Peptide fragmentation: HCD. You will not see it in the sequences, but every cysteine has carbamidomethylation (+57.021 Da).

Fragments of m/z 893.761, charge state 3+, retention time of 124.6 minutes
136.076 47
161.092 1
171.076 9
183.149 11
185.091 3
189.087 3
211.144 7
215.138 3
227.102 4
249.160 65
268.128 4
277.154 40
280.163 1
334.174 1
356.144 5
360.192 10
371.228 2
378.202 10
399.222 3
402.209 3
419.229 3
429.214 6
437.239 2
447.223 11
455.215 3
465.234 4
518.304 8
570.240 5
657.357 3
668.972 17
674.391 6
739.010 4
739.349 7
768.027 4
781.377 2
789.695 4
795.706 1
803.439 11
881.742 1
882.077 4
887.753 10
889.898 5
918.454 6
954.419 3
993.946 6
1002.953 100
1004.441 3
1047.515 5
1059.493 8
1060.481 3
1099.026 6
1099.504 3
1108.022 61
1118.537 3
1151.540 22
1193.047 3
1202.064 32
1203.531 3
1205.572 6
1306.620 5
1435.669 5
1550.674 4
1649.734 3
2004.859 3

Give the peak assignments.
136.076 = imm Y | 161.092 = internal TS-CO | 171.076 = internal TS-H2O | 183.149 = internal PL-CO | 185.091 = internal SP | 189.087 = internal TS | 211.144 = internal PL | 215.138 = internal LT | 227.102 = internal PE | 249.160 = a2 | 277.154 = b2 | 356.144 = internal PEE | 360.192 = b3-H2O | 378.202 = b3 | 399.222 = internal LTSP | 437.239 = a4 | 447.223 = b4-H2O | 455.215 = internal PEEV | 465.234 = b4 | 518.304 = y4 | 570.240 = internal PEEVD | 657.357 = b6-H2O | 674.391 = y6 | 768.027 = y21^3 | 803.439 = y7 | 887.753 = p-H2O^3 | 889.898 = y16^2 | 918.454 = y8 | 954.419 = y17^2 | 993.946 = y18-H2O^2 | 1002.953 = y18^2 | 1047.515 = y9 | 1059.493 = y19^2 | 1099.026 = y20-H2O^2 | 1099.504 = y20-NH3^2 | 1108.022 = y20^2 | 1118.537 = y10 | 1151.540 = y21^2 | 1193.047 = y22-H2O^2 | 1202.064 = y22^2 | 1205.572 = y11 | 1306.620 = y12 | 1435.669 = y13 | 1550.674 = y14 | 1649.734 = y15

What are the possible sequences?
YLTSPLPEEVDETSAEDEGVSQRK
Confidence: 99%
Other contenders: none in contention